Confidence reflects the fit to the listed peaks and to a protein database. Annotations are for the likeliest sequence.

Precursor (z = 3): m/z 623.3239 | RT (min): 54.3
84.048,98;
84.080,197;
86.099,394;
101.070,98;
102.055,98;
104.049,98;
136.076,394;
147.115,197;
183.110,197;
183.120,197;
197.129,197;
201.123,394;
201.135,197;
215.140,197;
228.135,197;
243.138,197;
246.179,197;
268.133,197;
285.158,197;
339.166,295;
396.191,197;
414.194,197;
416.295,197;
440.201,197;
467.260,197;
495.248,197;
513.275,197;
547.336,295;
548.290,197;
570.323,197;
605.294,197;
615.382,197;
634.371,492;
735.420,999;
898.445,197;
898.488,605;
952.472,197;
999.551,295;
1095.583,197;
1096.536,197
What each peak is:
86.099	L/I immonium
102.055	a1
136.076	Y immonium
147.115	y1
243.138	internal-LE
396.191	b4-H2O
416.295	y4
513.275	b5
547.336	y5
548.290	y10-H2O++
634.371	y6
735.420	y7
898.488	y8
Call: EVQGVLENTYTSMGIVK (confidence 0.99)
Chemical formula: C81H134N20O28S | Calculated monoisotopic mass: 1866.9397 Da | Error: +5.4 ppm | Backbone bonds with an ion: 7 of 16 | Measured neutral mass: 1866.950 Da | Order not fixed by the main ion series: E1-V5, L6-T9, G14-V16

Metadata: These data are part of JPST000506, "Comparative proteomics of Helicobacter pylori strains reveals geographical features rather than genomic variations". Sample details: organism: Helicobacter pylori. Digestion of the proteins employed trypsin.